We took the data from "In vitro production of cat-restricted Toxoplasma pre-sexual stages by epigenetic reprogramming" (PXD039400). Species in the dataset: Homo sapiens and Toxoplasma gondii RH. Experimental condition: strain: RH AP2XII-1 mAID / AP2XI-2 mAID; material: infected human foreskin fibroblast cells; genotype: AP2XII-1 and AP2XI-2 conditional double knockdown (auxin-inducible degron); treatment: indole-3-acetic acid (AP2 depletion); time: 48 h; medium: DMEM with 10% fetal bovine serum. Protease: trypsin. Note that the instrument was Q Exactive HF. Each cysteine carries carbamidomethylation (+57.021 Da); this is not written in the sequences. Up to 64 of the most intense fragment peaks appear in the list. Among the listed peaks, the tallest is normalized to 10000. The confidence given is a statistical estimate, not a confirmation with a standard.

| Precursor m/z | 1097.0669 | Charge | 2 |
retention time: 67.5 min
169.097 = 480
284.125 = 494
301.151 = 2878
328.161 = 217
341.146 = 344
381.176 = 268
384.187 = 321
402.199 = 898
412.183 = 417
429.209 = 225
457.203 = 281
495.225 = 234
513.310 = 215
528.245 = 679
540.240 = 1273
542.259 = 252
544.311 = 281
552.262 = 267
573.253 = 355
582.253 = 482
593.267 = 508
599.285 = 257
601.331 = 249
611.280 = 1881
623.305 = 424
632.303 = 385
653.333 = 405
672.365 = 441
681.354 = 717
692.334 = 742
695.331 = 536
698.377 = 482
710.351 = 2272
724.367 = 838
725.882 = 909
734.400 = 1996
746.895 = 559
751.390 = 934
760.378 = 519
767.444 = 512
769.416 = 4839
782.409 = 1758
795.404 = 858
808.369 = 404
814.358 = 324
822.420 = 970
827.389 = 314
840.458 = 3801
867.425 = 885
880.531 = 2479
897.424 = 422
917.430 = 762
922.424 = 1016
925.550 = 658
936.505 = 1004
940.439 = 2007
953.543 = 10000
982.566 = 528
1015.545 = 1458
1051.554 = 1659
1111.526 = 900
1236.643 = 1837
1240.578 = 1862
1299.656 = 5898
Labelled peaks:
301.151 → y_3
402.199 → y_4
1240.578 → y_13
513.310 → b_5
698.377 → b_7
769.416 → b_8
840.458 → b_9
953.543 → b_10
1236.643 → b_13
746.895 → b_16^2
782.409 → b_17^2
284.125 → y_3-17
384.187 → y_4-18
940.439 → y_10-17
681.354 → b_7-17
936.505 → b_10-17
925.550 → a_10
169.097 → int PA
328.161 → int ANAA
341.146 → int PADG
412.183 → int PADGA
540.240 → int PADGAQ
Top candidate: LKAEANAAALPADGAQAVETPAN
Confidence in the match: probable, 90%
Also possible: n/a
Formula: C93H153N27O34
Bonds covered: 10 of 22
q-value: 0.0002
Protein's organism: Toxoplasma gondii
Observed mass: 2192.119 Da